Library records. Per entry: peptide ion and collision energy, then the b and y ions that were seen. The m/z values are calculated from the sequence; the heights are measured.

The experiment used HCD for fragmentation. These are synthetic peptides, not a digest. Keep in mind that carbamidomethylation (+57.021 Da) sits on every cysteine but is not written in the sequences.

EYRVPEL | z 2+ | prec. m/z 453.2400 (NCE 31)
132.102|100 <y1>
358.197|21 <y3>
449.214|51 <b3>
548.283|56 <b4>
613.367|38 <y5>
774.378|69 <b6>
776.430|10 <y6>

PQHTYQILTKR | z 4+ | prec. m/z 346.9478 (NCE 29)
175.119|38 <y1>
182.092|8 <b3(2+)>
202.634|6 <y3(2+)>
226.119|5 <b2>
232.616|4 <b4(2+)>
259.176|6 <y4(2+)>
303.214|26 <y2>
314.148|6 <b5(2+)>
363.178|16 <b3>
378.177|46 <b6(2+)>
379.748|2 <y6(2+)>
404.262|100 <y3>
461.279|7 <y7(2+)>
464.225|7 <b4>
511.803|3 <y8(2+)>
517.346|45 <y4>
627.289|14 <b5>
630.430|19 <y5>
755.347|14 <b6>
758.488|5 <y6>

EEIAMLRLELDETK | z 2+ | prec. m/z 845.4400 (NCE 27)
147.113|34 <y1>
248.160|100 <y2>
259.092|37 <b2>
372.177|13 <b3>
377.203|50 <y3>
443.214|11 <b4>
492.230|22 <y4>
574.254|6 <b5>
605.314|25 <y5>
624.337|2 <y10(2+)>
657.342|5 <b11(2+)>
659.855|14 <y11(2+)>
687.338|3 <b6>
716.397|56 <y12(2+)>
721.863|5 <b12(2+)>
734.357|7 <y6>
772.387|5 <b13(2+)>
780.919|21 <y13(2+)>
843.439|12 <b7>
847.441|9 <y7>
956.523|8 <b8>
1003.542|11 <y8>
1085.566|28 <b9>
1116.626|14 <y9>
1198.650|19 <b10>
1247.666|13 <y10>
1313.677|73 <b11>
1318.703|18 <y11>
1431.788|5 <y12>
1442.720|72 <b12>
1543.767|30 <b13>

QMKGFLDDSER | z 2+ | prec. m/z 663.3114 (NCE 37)
175.119|33 <y1>
260.106|3 <b2>
304.162|3 <y2>
391.194|53 <y3>
506.221|43 <y4>
533.762|16 <y9(2+)>
621.247|27 <y5>
734.332|35 <y6>
881.400|26 <y7>
938.421|100 <y8>
1066.516|44 <y9>
1197.557|3 <y10>